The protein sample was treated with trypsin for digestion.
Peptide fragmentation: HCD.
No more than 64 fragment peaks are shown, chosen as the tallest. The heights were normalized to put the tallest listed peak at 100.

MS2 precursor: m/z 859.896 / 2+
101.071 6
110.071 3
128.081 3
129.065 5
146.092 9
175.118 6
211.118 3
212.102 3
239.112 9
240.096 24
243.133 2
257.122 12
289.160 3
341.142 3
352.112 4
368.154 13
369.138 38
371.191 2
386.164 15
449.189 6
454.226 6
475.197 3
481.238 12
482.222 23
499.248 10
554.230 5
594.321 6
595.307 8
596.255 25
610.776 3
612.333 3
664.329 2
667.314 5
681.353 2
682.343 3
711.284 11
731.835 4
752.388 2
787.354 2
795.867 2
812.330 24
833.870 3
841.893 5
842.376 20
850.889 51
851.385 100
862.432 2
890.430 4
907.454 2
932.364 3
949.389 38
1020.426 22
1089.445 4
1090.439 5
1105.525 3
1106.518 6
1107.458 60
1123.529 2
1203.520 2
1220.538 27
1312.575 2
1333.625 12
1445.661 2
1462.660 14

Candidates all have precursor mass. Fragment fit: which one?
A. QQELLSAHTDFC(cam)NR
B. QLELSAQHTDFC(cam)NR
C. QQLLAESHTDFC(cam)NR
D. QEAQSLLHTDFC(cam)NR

QQELLSAHTDFC(cam)NR, candidate A.

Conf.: confident
Annotation: [(175.12, "y1"), (289.16, "y2"), (449.19, "y3"), (596.26, "y4"), (711.28, "y5"), (812.33, "y6"), (949.39, "y7"), (475.20, "y7^2"), (1020.43, "y8"), (1107.46, "y9"), (554.23, "y9^2"), (1220.54, "y10"), (610.78, "y10^2"), (1333.63, "y11"), (667.31, "y11^2"), (1462.66, "y12"), (731.84, "y12^2"), (795.87, "y13^2"), (257.12, "b2"), (386.16, "b3"), (499.25, "b4"), (612.33, "b5"), (907.45, "b8"), (1123.53, "b10"), (932.36, "y7-17"), (1089.45, "y9-18"), (1090.44, "y9-17"), (1203.52, "y10-17"), (787.35, "y13-17^2"), (239.11, "b2-18"), (240.10, "b2-17"), (368.15, "b3-18"), (369.14, "b3-17"), (481.24, "b4-18"), (482.22, "b4-17"), (594.32, "b5-18"), (595.31, "b5-17"), (681.35, "b6-18"), (682.34, "b6-17"), (752.39, "b7-18"), (890.43, "b8-17"), (1105.53, "b10-18"), (101.07, "a1"), (850.89, "prec-18^2"), (851.39, "prec-17^2"), (243.13, "int EL"), (371.19, "int QEL"), (110.07, "imm(H)")]